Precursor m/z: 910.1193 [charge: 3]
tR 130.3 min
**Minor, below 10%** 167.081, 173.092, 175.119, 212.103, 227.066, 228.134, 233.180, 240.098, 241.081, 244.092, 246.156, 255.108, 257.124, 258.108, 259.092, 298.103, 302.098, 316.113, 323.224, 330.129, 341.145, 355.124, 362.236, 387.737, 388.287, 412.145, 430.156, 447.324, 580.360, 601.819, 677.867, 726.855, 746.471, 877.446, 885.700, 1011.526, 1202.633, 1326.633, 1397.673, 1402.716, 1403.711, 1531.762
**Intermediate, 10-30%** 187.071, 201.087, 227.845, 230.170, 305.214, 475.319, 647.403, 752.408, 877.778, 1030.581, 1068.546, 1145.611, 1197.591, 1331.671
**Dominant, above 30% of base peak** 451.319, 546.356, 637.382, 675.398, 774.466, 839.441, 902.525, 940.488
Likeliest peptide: (+304.21)-GLAEVQQDGEAEEGATSDGEK(+304.21)
Conf.: high, 99%
Mods: a TMTpro tag on the N-terminus and a TMTpro tag on K21
Intensity explained: 82%
Backbone bonds with an ion: 20 of 20
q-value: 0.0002
Protein's organism: Homo sapiens
Precursor neutral mass: 2727.336 Da
Order not fixed by the main ion series: none
Peaks accounted for: 675.398: b4, 774.466: b5, 902.525: b6, 451.319: y1, 637.382: y3, 546.356: b3, 940.488: y6, 839.441: y5, 752.408: y4, 1068.546: y8, 475.319: b2, 1145.611: b8, 305.214: tag ion, 1331.671: b10, 201.087: int. AE, 1030.581: b7, 647.403: a4, 187.071: int. GE, 1197.591: y9, 746.471: a5, 1011.526: y7, 240.098: int. GEA-H2O, 580.360: y2, 259.092: int. EE, 241.081: int. EE-H2O, 362.236: b1, 244.092: int. QD, 302.098: int. DGE, 1326.633: y10, 173.092: int. AT, 258.108: int. GEA, 228.134: int. VQ, 447.324: a2, 430.156: int. QDGE, 1403.711: b11 iso1, 1402.716: b11, 1202.633: b9, 257.124: int. QQ, 330.129: int. EAE, 298.103: int. EEG-H2O, 316.113: int. EEG, 1397.673: y11, 1531.762: b12

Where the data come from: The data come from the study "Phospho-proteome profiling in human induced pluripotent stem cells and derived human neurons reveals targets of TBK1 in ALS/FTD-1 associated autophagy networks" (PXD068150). Organism(s): Homo sapiens. Conditions of this sample: method: TMTpro 18-plex, Orbitrap HCD MS2. Proteolysis: trypsin. For these spectra the fragmentation method was HCD.